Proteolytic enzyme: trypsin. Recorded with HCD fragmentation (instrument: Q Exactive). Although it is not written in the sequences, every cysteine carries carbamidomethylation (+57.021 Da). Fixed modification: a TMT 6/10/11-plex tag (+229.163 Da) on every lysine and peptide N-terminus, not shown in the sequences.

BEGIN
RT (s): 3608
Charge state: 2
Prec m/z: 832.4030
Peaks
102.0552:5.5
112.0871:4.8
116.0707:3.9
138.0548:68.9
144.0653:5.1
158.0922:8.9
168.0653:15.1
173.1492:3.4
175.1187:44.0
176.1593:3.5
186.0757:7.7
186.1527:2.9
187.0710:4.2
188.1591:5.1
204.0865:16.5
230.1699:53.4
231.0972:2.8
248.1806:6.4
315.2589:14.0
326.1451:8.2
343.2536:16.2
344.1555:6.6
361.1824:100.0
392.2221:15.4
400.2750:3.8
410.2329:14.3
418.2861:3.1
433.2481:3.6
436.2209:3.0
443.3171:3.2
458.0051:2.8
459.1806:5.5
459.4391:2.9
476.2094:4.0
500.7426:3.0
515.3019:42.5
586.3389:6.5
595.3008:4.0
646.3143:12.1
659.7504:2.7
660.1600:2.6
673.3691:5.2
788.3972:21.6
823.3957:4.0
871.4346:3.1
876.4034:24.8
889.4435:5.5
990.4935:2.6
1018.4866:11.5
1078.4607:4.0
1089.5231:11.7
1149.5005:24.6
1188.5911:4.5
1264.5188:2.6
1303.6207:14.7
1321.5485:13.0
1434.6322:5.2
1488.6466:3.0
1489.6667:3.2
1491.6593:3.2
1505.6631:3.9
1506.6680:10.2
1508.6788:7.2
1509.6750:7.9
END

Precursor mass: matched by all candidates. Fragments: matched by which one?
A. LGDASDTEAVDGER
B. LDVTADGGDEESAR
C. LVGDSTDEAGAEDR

The answer is A.

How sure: confident, 99%
Peaks accounted for: 102.06 -> immonium E; 112.09 -> immonium R-NH3; 158.09 -> y1-NH3; 175.12 -> y1; 187.07 -> int. DA; 230.17 -> intact tag; 231.10 -> int. TE; 315.26 -> a1; 343.25 -> b1; 344.16 -> y3-NH3; 361.18 -> y3; 400.28 -> b2; 459.18 -> y4-NH3; 476.21 -> y4; 515.30 -> b3; 586.34 -> b4; 646.31 -> y6; 673.37 -> b5; 788.40 -> b6; 823.40 -> prec-H2O 2+; 871.43 -> b7-H2O; 876.40 -> y8; 889.44 -> b7; 990.49 -> a8; 1018.49 -> b8; 1078.46 -> y10; 1089.52 -> b9; 1149.50 -> y11; 1188.59 -> b10; 1264.52 -> y12; 1303.62 -> b11; 1321.55 -> y13